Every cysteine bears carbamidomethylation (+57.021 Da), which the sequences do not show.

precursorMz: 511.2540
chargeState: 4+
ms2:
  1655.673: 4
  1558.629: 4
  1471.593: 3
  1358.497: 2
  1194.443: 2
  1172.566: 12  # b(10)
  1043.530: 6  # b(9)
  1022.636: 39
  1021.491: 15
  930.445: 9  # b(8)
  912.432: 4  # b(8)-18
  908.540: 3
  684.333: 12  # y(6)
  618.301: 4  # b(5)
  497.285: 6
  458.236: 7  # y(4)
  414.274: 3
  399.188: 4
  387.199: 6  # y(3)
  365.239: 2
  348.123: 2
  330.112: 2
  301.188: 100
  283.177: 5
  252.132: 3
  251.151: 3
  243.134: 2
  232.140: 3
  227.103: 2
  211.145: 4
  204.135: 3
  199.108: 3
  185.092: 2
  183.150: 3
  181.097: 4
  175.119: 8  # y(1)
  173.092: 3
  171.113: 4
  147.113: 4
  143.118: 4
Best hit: TEHHLPSQLEVSPEAPDR
Conf.: strong
Next best: none
Modified residues: none
Molecular formula: C87H136N26O31
Precursor error: +0.2 ppm
Intensity explained: 22%
Cleavages seen: 8 of 17

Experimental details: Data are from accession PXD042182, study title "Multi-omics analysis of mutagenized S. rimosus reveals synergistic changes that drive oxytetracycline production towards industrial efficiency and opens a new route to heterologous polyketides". Species of origin: Streptomyces rimosus subsp. rimosus. Sample conditions: material: cells. Proteins were proteolysed with trypsin. Mass spectrometer: Q Exactive HF. Note that fragments of known charge are reported as if singly charged.